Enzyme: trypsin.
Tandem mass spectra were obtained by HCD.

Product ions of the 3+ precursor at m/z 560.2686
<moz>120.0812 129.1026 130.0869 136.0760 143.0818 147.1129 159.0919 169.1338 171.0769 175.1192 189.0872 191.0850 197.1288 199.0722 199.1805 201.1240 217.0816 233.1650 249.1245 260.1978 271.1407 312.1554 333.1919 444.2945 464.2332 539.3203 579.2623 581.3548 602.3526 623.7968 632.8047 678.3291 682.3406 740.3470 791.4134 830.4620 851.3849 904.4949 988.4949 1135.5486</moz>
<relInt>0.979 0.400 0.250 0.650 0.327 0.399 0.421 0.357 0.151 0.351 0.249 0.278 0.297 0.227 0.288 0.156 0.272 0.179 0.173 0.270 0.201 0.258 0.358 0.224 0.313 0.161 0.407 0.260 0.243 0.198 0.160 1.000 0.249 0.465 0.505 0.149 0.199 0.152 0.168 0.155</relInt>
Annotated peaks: F immonium 120.0812 | Y immonium 136.0760 | y1+ 175.1192 | a2+ 191.0850 | y4+ 444.2945 | y5+ 581.3548 | y10-H2O++ 623.7968 | y10++ 632.8047 | y11++ 682.3406 | y8+ 988.4949 | y9+ 1135.5486
Peptide: SMPVEFDYEHGLVR
Chance of being right: 0.99
Alternative assignments: none
Theoretical neutral mass: 1677.7821 Da
Precursor mass error: +1.1 ppm
Matched intensity: 29%
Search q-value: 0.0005
Neutral mass: 1677.784 Da
Specificity: one end was not made by the enzyme
Order not fixed by the main ion series: S1-P3, D7-E9, G11-V13